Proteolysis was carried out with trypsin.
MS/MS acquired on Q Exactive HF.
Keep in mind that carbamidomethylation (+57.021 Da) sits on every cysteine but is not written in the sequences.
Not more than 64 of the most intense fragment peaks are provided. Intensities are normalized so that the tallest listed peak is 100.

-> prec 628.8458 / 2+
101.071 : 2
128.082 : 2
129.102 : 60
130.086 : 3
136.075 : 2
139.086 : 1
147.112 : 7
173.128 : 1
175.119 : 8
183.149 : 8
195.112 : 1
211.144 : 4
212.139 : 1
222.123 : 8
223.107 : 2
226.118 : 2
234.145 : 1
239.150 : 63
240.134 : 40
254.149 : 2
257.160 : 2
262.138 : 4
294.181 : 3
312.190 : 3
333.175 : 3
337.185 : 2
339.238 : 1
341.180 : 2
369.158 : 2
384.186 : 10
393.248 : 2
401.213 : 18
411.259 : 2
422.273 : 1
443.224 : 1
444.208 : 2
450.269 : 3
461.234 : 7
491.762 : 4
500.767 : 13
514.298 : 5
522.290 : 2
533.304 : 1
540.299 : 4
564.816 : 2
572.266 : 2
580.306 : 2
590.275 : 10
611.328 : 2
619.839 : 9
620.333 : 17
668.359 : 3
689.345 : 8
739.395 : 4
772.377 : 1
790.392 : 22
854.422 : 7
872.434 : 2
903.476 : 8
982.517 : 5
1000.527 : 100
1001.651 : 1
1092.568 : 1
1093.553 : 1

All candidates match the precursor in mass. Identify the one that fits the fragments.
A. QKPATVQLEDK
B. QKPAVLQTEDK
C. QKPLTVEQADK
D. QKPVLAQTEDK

Choice C, QKPLTVEQADK. Matching b and y ions: 7 for A, 7 for B, 12 for C and 7 for D.

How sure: almost certain, 99%
Annotation: 1000.527 y9; 239.150 b2-18; 129.102 y1-18; 240.134 b2-17; 790.392 y7; 620.333 precursor-17^2+; 500.767 y9^2+; 590.275 y5; 619.839 precursor-18^2+; 689.345 y6; 183.149 internal-PL-28; 903.476 y8; 147.112 y1; 461.234 y4; 982.517 y9-18; 211.144 internal-PL; 262.138 y2; 491.762 y9-18^2+; 540.299 internal-PLTVE; 312.190 internal-PLT; 668.359 internal-PLTVEQ; 333.175 y3; 450.269 b4-17; 294.181 internal-PLT-18; 130.086 y1-17; 564.816 y10^2+; 444.208 y4-17; 572.266 y5-18; 411.259 internal-PLTV; 101.071 a1; 257.160 b2; 337.185 b3-17; 443.224 y4-18; 1093.553 b10-17; 1092.568 b10-18; 772.377 y7-18; 339.238 internal-KPL